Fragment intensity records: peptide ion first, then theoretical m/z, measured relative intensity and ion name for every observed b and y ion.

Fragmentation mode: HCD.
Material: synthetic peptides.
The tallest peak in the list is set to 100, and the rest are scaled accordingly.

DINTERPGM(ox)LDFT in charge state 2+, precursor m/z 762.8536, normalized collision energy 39
```text
> 120.066,36 y1
> 229.118,100 b2
> 267.134,67 y2
> 343.161,30 b3
> 382.161,2 y3
> 444.209,14 b4
> 573.251,4 b5
> 729.353,37 b6
> 796.355,2 y7
> 883.427,7 b8
> 952.456,4 y8
> 1030.462,36 b9
> 1081.498,4 y9
> 1143.546,2 b10
> 1182.546,4 y10
> 1258.573,14 b11
> 1296.589,3 y11
```

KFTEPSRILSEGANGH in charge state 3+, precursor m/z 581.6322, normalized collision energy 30
```text
> 156.077,100 y1
> 213.098,23 y2
> 276.171,13 b2
> 327.141,9 y3
> 377.218,3 b3
> 455.200,9 y5
> 506.261,5 b4
> 536.811,2 b9^2
> 584.242,5 y6
> 619.318,38 y12^2
> 671.274,10 y7
> 683.839,9 y13^2
> 690.346,4 b6
> 708.878,2 b13^2
> 734.363,42 y14^2
> 784.358,3 y8
> 794.410,4 b15^2
> 807.897,31 y15^2
```

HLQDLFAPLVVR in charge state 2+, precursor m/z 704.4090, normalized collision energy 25
```text
> 175.119,7 y1
> 251.150,100 b2
> 274.187,4 y2
> 373.256,1 y3
> 379.209,12 b3
> 461.743,1 b8^2
> 486.340,1 y4
> 494.236,17 b4
> 518.285,1 b9^2
> 567.819,1 b10^2
> 579.338,4 y10^2
> 583.393,19 y5
> 607.320,23 b5
> 635.880,5 y11^2
> 654.430,24 y6
> 754.388,13 b6
> 801.498,33 y7
> 825.425,13 b7
> 914.582,17 y8
> 1029.609,26 y9
> 1035.562,1 b9
> 1134.631,2 b10
> 1157.668,74 y10
> 1233.699,3 b11
> 1270.752,13 y11
```

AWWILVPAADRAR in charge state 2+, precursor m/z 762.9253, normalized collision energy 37
```text
> 175.119,90 y1
> 246.156,13 y2
> 258.124,85 b2
> 378.709,37 y7^2
> 402.257,37 y3
> 444.203,100 b3
> 541.327,19 y10^2
> 557.287,34 b4
> 634.367,21 y11^2
> 756.411,69 y7
> 855.480,24 y8
> 968.564,26 y9
```

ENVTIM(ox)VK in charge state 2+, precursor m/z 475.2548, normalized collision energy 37
```text
> 147.113,76 y1
> 244.093,65 b2
> 246.181,61 y2
> 393.217,100 y3
> 506.301,86 y4
> 607.348,91 y5
> 706.417,20 y6
```

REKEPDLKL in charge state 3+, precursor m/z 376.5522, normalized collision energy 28
```text
> 132.102,37 y1
> 207.627,1 b3^2
> 260.197,59 y2
> 272.148,100 b4^2
> 286.151,42 b2
> 293.184,82 y5^2
> 320.674,20 b5^2
> 373.281,31 y3
> 378.188,44 b6^2
> 414.246,81 b3
> 434.730,24 b7^2
> 488.308,23 y4
> 498.777,38 b8^2
> 543.289,69 b4
> 585.361,59 y5
> 640.341,2 b5
> 714.403,1 y6
> 755.368,56 b6
> 868.452,23 b7
```

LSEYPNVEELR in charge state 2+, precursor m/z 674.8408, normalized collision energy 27
```text
> 175.119,2 y1
> 201.123,13 b2
> 288.203,5 y2
> 330.166,24 b3
> 417.246,3 y3
> 428.730,29 y7^2
> 493.229,7 b4
> 510.261,15 y8^2
> 546.288,8 y4
> 574.783,1 y9^2
> 590.282,1 b5
> 618.299,1 y10^2
> 645.357,3 y5
> 704.325,1 b6
> 759.400,6 y6
> 803.393,1 b7
> 856.452,100 y7
> 932.436,1 b8
> 1019.516,14 y8
> 1061.479,1 b9
> 1148.558,8 y9
> 1235.590,6 y10
```

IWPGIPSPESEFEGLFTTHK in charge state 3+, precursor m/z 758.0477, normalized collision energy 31
```text
> 147.113,7 y1
> 284.172,7 y2
> 300.171,35 b2
> 385.219,6 y3
> 402.224,2 y7^2
> 454.245,2 b4
> 486.267,9 y4
> 540.280,2 y9^2
> 633.336,18 y5
> 648.317,2 y11^2
> 746.420,2 y6
> 761.365,77 y13^2
> 803.441,25 y7
> 804.881,18 y14^2
> 853.407,100 y15^2
> 909.949,6 y16^2
> 932.484,17 y8
> 986.986,67 y18^2
> 1079.552,12 y9
> 1208.595,5 y10
> 1295.627,13 y11
> 1424.669,6 y12
> 1521.722,17 y13
> 1608.754,2 y14
> 1705.807,14 y15
```